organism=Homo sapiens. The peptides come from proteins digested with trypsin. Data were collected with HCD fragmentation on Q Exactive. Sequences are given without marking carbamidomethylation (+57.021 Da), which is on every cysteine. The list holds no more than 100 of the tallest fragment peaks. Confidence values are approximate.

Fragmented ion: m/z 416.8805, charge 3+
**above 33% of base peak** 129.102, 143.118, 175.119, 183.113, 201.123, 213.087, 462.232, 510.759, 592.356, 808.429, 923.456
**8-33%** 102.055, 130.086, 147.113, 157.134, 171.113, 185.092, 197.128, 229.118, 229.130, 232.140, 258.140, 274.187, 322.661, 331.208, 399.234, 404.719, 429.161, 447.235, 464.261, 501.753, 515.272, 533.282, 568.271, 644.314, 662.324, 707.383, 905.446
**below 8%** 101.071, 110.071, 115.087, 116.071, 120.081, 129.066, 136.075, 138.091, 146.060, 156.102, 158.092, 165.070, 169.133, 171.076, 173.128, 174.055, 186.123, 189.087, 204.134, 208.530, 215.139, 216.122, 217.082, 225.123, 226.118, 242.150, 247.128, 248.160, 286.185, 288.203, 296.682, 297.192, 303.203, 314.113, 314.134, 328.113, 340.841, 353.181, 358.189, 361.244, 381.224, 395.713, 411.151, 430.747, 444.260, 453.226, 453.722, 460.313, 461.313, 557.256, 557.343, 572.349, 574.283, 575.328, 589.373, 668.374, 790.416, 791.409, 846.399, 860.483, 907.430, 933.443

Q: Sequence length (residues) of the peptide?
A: 10 residues long.

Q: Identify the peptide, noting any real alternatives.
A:
  LDPDTDKW[Trp->Kynurenin]VR (strong)

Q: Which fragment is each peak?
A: 158.092 y1-NH3, 175.119 y1, 185.092 int DP-CO, 189.087 int DT-CO, 201.123 a2, 213.087 int DP, 217.082 int DT, 229.118 b2, 274.187 y2, 296.682 y4(2+), 314.134 int PDT, 328.113 int DPD, 340.841 y8(3+), 395.713 y6-H2O(2+), 404.719 y6(2+), 429.161 int DPDT, 447.235 y3-NH3, 453.226 y7-H2O(2+), 453.722 y7-NH3(2+), 462.232 y7(2+), 464.261 y3, 501.753 y8-H2O(2+), 510.759 y8(2+), 557.256 int PDTDK, 568.271 y9(2+), 575.328 y4-NH3, 592.356 y4, 707.383 y5, 790.416 y6-H2O, 791.409 y6-NH3, 808.429 y6, 905.446 y7-H2O, 923.456 y7